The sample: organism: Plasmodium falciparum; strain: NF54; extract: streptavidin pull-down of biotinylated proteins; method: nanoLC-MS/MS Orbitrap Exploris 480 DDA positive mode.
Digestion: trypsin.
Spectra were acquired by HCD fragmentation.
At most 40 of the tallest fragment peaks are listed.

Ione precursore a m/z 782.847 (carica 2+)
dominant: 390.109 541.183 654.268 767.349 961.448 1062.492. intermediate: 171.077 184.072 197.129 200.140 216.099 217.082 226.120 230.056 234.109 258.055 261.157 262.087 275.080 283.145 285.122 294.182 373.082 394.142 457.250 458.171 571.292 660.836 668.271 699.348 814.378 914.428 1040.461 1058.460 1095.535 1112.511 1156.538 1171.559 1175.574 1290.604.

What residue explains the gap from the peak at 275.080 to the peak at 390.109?
Taking the difference yields 115.029, in agreement with aspartate (D), residue mass 115.027.

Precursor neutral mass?
1563.679 Da, obtained as 2 × (m/z − 1.00728).

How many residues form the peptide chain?
It has 12 residues.

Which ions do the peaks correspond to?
{"y2": 294.182, "y3": 457.250, "y4": 571.292, "y5": 699.348, "y6": 814.378, "y7": 961.448, "y8": 1062.492, "y9": 1175.574, "y10": 1290.604, "b2": 275.080, "b3": 390.109, "b2-NH3": 258.055, "b3-NH3": 373.082}

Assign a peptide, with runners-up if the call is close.
C[+57.0215]NDLTFDQNYFK (high)

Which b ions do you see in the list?
b2 and b3.

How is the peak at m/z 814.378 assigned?
Ion: y6. m/z: 814.378. Corresponds to the last 6 residues (DQNYFK), charge 1+.

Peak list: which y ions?
y2, y3, y4, y5, y6, y7, y8, y9 and y10.